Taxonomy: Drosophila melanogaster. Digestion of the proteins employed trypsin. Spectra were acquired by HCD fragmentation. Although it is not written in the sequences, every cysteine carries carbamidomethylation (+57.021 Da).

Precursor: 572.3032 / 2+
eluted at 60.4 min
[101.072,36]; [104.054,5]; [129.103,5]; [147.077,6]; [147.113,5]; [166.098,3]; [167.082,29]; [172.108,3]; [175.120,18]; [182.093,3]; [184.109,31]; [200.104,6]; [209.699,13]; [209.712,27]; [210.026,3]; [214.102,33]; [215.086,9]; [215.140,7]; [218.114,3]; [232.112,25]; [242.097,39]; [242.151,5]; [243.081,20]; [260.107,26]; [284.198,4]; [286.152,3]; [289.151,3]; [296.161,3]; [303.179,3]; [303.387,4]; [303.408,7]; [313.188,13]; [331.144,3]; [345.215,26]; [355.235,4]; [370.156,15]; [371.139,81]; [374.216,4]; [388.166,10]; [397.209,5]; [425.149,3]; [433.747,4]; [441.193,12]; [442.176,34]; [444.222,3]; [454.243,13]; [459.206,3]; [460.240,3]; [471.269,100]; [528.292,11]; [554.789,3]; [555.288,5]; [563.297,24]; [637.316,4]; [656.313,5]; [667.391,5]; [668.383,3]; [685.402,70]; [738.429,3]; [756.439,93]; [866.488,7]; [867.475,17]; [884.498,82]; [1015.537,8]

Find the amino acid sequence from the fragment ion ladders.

The precursor is at m/z 572.3032, its charge is 2+, and its neutral mass is 1142.592 Da.

y ions read from the C-terminal end; the starting point is water plus a proton (19.018):
y1 175.120: +156.102 = R
y2 303.179: +128.059 = Q
y3 374.216: +71.037 = A
y4 471.269: +97.053 = P
y6 685.402: +214.133 = a gap that could be L/I + T
y7 756.439: +71.037 = A
y8 884.498: +128.059 = Q
y9 1015.537: +131.039 = M
Last y -> MH+ (whole peptide): 128.06 = Q

The b series goes from the N-terminus, and its starting value is a proton (1.007):
b2 260.107: +259.100 = a gap that could be C(+57.02) + V, or M + Q
b3 388.166: +128.059 = Q
b4 459.206: +71.040 = A

That gives QMQA<214.133>PAQR; these steps do not settle the rest.

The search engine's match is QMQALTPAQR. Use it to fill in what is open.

LT accounts for the 214.133 gap (calc. 214.132).
Peptide mass: 1142.587 Da (calculated).

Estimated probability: 99%
Peak assignments: 101.072 = a(1), 104.054 = immonium M, 172.108 = QA-CO internal, 175.120 = y(1), 200.104 = QA internal, 215.140 = LT internal, 232.112 = a(2), 242.097 = b(2)-H2O, 243.081 = b(2)-NH3, 260.107 = b(2), 286.152 = y(2)-NH3, 303.179 = y(2), 313.188 = QAL internal, 331.144 = MQA internal, 370.156 = b(3)-H2O, 371.139 = b(3)-NH3, 374.216 = y(3), 388.166 = b(3), 433.747 = y(8)-H2O^2+, 441.193 = b(4)-H2O, 442.176 = b(4)-NH3, 454.243 = y(4)-NH3, 459.206 = b(4), 471.269 = y(4), 555.288 = y(5)-NH3, 563.297 = p-H2O^2+, 656.313 = b(6)-NH3, 667.391 = y(6)-H2O, 685.402 = y(6), 738.429 = y(7)-H2O, 756.439 = y(7), 866.488 = y(8)-H2O, 867.475 = y(8)-NH3, 884.498 = y(8), 1015.537 = y(9)